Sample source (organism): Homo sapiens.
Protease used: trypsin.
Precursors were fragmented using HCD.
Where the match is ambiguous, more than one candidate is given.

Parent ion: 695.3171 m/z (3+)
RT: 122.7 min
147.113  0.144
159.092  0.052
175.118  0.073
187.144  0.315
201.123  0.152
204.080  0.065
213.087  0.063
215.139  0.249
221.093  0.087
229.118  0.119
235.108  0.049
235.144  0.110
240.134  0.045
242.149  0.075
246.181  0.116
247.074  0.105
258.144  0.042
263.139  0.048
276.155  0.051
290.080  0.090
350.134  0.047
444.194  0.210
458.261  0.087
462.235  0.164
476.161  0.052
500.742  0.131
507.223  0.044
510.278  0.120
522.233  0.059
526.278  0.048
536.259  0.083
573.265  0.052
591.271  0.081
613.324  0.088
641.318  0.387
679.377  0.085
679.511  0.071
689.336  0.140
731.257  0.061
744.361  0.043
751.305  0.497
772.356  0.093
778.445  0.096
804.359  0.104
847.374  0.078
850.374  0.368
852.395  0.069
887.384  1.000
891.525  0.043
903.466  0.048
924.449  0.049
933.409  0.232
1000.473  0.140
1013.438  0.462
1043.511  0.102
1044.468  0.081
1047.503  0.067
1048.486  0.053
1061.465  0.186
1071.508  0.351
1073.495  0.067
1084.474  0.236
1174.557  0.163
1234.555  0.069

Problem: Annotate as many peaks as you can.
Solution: 147.113 (y1); 276.155 (y2); 462.235 (y3); 591.271 (y4); 751.305 (y5); 850.374 (y6); 1013.438 (y7); 507.223 (y7++); 1084.474 (y8); 510.278 (b6); 641.318 (b7); 772.356 (b8); 887.384 (b9); 444.194 (b9++); 1000.473 (b10); 500.742 (b10++); 1071.508 (b11); 536.259 (b11++); 1234.555 (b12); 258.144 (y2-H2O); 573.265 (y4-H2O); 613.324 (a7); 744.361 (a8); 1043.511 (a11); 201.123 (int(DL-CO)); 229.118 (int(DL)); 235.108 (int(AY)); 235.144 (int(YV-CO)); 240.134 (int(PAA)); 247.074 (int(MD)); 263.139 (int(YV)); 290.080 (int(C[Carbamidomethyl]E)); 476.161 (int(C[Carbamidomethyl]EW)); 159.092 (imm. W)

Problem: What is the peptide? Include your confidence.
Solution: RPAAGGMMDLAYVC[Carbamidomethyl]EWEK (99%)

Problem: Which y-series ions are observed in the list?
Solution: y1, y2, y3, y4, y5, y6, y7 and y8.

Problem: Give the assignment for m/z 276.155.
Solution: The annotation at m/z 276.155 is y2, which stands for the last 2 residues (EK), charge 1+.